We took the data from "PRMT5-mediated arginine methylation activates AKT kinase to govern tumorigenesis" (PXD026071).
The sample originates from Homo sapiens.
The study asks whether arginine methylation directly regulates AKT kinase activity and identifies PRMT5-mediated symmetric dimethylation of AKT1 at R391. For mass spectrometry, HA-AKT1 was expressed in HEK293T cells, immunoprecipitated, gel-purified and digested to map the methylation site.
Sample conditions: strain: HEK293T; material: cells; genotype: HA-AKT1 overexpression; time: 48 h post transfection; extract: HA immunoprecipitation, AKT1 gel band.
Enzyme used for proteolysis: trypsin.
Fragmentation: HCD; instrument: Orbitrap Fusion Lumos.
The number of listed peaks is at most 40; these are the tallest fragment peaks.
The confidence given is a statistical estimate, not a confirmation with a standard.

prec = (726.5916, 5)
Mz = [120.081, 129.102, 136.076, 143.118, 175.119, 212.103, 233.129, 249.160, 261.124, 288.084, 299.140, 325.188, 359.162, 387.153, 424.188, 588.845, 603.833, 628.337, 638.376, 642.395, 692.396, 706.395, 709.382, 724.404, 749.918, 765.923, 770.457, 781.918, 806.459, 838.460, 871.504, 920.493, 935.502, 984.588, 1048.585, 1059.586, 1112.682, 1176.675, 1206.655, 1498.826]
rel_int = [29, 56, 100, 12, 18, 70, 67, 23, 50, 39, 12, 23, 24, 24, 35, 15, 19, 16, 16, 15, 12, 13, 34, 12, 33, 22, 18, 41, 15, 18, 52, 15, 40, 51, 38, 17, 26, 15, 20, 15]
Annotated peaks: Imm-Y (136.076) | y8-64 (871.504) | y9-64 (984.588) | y14^2+ (781.918) | y8 (935.502) | int(DGD) (288.084) | y9 (1048.585) | int(PYY) (424.188) | b12^2+ (709.382) | y14-64^2+ (749.918) | Imm-F (120.081) | y10-64 (1112.682) | int(DGDV) (387.153) | int(PNL) (325.188) | b13^2+ (765.923) | b10 (1206.655) | b10^2+ (603.833) | y1 (175.119) | y15^2+ (838.460) | y7-64 (770.457) | b9 (1059.586) | y11^2+ (638.376) | y10^2+ (588.845) | y15-64^2+ (806.459) | y14-64 (1498.826) | y6-64 (642.395) | y10 (1176.675) | y6 (706.395) | y13^2+ (724.404)
Peptide call: NKKFELGLEFPNLPYYIDGDVKLTQSM(ox)AIIR
Chance of being right: 0.90
Other contenders: -
Modified residues: oxidation on M27
Formula: C167H262N40O48S
Calculated monoisotopic mass: 3627.9011 Da
Intensity explained: 69%
Backbone bonds with an ion: 13 of 30
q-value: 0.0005
Species: Schistosoma japonicum
Observed mass: 3627.922 Da